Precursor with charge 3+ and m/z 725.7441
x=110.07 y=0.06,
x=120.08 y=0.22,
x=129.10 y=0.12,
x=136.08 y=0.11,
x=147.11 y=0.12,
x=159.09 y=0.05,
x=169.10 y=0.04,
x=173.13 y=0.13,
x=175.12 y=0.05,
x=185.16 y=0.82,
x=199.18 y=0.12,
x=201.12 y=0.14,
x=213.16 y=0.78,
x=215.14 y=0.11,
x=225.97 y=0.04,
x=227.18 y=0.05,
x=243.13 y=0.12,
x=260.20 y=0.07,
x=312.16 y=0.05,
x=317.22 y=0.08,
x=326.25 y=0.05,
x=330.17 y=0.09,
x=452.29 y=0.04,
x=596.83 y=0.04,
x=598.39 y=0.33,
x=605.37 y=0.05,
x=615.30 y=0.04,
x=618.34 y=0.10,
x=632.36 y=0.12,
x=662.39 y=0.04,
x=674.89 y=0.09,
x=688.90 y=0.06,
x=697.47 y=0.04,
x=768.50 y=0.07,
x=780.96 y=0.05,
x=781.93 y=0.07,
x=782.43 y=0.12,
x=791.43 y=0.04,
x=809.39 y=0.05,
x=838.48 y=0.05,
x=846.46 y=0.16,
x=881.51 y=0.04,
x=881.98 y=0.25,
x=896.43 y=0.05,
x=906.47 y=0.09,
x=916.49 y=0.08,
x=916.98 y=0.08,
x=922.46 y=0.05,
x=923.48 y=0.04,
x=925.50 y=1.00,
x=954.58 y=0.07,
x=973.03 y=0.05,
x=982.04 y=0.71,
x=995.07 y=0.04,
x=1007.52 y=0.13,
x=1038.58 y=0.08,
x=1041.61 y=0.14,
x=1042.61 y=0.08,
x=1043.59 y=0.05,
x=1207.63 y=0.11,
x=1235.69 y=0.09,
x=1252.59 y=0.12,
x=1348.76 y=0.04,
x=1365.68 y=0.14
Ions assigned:
147.11  y1+
260.20  y2+
317.22  y3+
598.39  y6+
697.47  y7+
768.50  y8+
954.58  y9+
1041.61  y10+
1235.69  y11+
618.34  y11++
1348.76  y12+
674.89  y12++
781.93  y14++
846.46  y15++
881.98  y16++
925.50  y17++
982.04  y18++
1038.58  y19++
213.16  b2+
326.25  b3+
129.10  y1-H2O+
916.49  y17-H2O++
916.98  y17-NH3++
973.03  y18-H2O++
185.16  a2+
169.10  internal PA
173.13  internal IS-CO
199.18  internal LI-CO
201.12  internal IS
227.18  internal LI
452.29  internal PALGI
110.07  Imm-H
159.09  Imm-W
782.43  y14++ 13C
Top hit: VLISAEDVLH[+57.0215]SWAVPALGIK
Reliability: fairly high
Theoretical neutral mass: 2174.2099 Da; Error: +0.2 ppm; Explained intensity: 74%; Bonds covered: 16 of 19; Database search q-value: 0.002; Residues whose order the peaks leave open: D7-V8, P15-L17

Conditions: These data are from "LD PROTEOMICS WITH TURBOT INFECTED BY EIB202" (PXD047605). Sample: Scophthalmus maximus. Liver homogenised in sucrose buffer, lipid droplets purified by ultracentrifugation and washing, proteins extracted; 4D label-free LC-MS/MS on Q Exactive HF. Experimental condition: material: liver lipid droplets; time: 48 hours post-injection; treatment: PBS injection (control). Digestion of the proteins employed trypsin. Which instrument and fragmentation? Q Exactive HF and HCD.